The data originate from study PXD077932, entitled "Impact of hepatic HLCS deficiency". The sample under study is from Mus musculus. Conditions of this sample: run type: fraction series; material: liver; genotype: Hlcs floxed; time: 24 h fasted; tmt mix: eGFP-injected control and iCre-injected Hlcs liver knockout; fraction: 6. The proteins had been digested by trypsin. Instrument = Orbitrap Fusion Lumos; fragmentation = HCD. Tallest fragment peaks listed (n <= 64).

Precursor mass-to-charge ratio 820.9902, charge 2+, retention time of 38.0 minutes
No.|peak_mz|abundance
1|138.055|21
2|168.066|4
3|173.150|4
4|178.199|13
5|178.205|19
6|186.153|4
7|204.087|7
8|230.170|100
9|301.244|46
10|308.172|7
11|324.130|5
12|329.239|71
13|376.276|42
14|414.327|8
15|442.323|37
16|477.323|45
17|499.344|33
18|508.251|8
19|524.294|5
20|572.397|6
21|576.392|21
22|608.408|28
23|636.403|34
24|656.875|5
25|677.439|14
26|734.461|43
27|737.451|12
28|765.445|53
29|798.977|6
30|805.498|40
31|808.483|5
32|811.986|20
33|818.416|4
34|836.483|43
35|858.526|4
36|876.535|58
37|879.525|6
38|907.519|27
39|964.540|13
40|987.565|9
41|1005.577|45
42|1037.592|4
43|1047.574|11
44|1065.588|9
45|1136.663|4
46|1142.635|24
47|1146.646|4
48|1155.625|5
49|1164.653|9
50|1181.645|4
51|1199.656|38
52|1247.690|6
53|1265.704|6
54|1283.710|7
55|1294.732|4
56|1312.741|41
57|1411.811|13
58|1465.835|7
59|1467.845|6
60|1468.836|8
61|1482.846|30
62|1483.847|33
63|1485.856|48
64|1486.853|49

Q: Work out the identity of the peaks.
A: 376.276 y1 | 477.323 y2 | 576.392 y3 | 677.439 y4 | 734.461 y5 | 805.498 y6 | 876.535 y7 | 1005.577 y8 | 1142.635 y9 | 1199.656 y10 | 1312.741 y11 | 656.875 y11²⁺ | 329.239 b1 | 442.323 b2 | 499.344 b3 | 636.403 b4 | 765.445 b5 | 836.483 b6 | 907.519 b7 | 964.540 b8 | 1065.588 b9 | 1164.653 b10 | 1265.704 b11 | 858.526 y7-H2O | 987.565 y8-H2O | 1181.645 y10-H2O | 1294.732 y11-H2O | 1047.574 b9-H2O | 524.294 b9-H2O²⁺ | 1146.646 b10-H2O | 1247.690 b11-H2O | 301.244 a1 | 414.327 a2 | 608.408 a4 | 737.451 a5 | 808.483 a6 | 879.525 a7 | 1037.592 a9 | 1136.663 a10 | 811.986 precursor-H2O²⁺ | 308.172 internal LGH | 324.130 internal GHE | 230.170 cleaved tag

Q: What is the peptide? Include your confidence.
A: [+229.1629]-VLGHEAAGTVTK[+229.1629] (0.99)

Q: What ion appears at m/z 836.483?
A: mz=836.483; ion=b6; description=the first 6 residues (VLGHEA), charge 1+

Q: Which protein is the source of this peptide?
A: Sorbitol dehydrogenase (Sord, Q64442), residues 67 to 78.